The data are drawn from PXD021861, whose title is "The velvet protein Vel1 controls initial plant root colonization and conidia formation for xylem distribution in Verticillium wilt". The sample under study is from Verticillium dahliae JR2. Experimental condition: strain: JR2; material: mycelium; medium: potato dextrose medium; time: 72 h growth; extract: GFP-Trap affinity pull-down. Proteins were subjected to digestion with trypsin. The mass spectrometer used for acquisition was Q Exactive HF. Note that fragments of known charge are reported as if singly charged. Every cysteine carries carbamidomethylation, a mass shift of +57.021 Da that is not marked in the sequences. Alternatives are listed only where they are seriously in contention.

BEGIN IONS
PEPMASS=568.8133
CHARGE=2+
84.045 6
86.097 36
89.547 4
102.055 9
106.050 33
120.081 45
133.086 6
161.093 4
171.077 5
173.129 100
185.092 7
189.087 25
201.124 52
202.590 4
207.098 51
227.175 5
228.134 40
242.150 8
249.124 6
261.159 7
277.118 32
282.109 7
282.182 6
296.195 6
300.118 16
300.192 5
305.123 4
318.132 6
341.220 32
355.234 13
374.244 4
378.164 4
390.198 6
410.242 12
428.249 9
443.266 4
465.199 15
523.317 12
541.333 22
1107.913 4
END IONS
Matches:
* SIVQLLFETS (prob. 0.99)
Modified residues: none | Formula: C52H85N11O17 | Theoretical neutral mass: 1135.6125 Da | Precursor error: -0.4 ppm | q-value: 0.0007 | Residues whose order the peaks leave open: S1-I2, L6-E8
Annotation: 84.05 = immonium E-H2O | 86.10 = immonium L/I | 102.06 = immonium E | 106.05 = y1+ | 120.08 = immonium F | 173.13 = a2+ | 189.09 = y2-H2O+ | 201.12 = b2+ | 207.10 = y2+ | 227.18 = internal LL | 228.13 = internal VQ | 242.15 = internal QL | 249.12 = internal FE-CO | 261.16 = internal LF | 277.12 = internal FE | 282.18 = b3-H2O+ | 300.19 = b3+ | 318.13 = y3-H2O+ | 341.22 = internal IVQ | 355.23 = internal QLL | 374.24 = internal LLF | 378.16 = internal FET | 410.24 = b4-H2O+ | 428.25 = b4+ | 465.20 = y4-H2O+ | 523.32 = b5-H2O+ | 541.33 = b5+